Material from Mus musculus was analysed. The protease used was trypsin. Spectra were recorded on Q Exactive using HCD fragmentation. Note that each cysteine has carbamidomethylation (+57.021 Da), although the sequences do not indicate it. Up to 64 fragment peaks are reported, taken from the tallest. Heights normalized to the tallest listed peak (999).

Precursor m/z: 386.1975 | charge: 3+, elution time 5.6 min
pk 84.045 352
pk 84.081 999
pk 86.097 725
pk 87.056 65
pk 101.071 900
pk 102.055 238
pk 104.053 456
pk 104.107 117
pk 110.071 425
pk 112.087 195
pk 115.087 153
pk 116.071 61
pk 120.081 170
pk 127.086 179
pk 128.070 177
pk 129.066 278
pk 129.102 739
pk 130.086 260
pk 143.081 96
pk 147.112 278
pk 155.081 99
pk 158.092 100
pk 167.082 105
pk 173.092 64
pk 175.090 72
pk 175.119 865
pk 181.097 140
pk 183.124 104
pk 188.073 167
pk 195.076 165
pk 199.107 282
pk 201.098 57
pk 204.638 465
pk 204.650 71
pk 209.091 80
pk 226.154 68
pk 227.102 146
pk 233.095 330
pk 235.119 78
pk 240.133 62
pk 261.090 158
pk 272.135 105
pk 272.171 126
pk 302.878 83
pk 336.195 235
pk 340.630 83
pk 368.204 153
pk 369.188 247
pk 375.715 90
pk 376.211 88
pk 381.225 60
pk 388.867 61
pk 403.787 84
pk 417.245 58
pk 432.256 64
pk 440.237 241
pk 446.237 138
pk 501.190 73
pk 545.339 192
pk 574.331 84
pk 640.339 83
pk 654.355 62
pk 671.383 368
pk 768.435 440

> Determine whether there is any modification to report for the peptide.
No reportable modification.

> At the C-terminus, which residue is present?
Lysine, symbol K.

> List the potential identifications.
GAMEPPKGNQK 0.99

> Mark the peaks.
* 147.112 = y1
* 446.237 = y4
* 574.331 = y5
* 671.383 = y6
* 336.195 = y6++
* 768.435 = y7
* 129.066 = b2
* 129.102 = y1-H2O
* 130.086 = y1-NH3
* 654.355 = y6-NH3
* 376.211 = y7-NH3++
* 440.237 = y8-H2O++
* 101.071 = a2
* 84.045 = imm E-H2O
* 84.081 = imm K-NH3
* 87.056 = imm N
* 102.055 = imm E
* 104.053 = imm M

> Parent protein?
Myomesin-1 (Myom1, Q62234), residues 1655 to 1665.

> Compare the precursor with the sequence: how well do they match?
Computed m/z 386.1975, giving 0.0 ppm error.

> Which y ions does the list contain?
y1, y4, y5, y6 and y7.

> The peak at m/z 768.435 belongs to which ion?
m/z: 768.435 | Ion: y7 | Description: the last 7 residues (PPKGNQK), charge 1+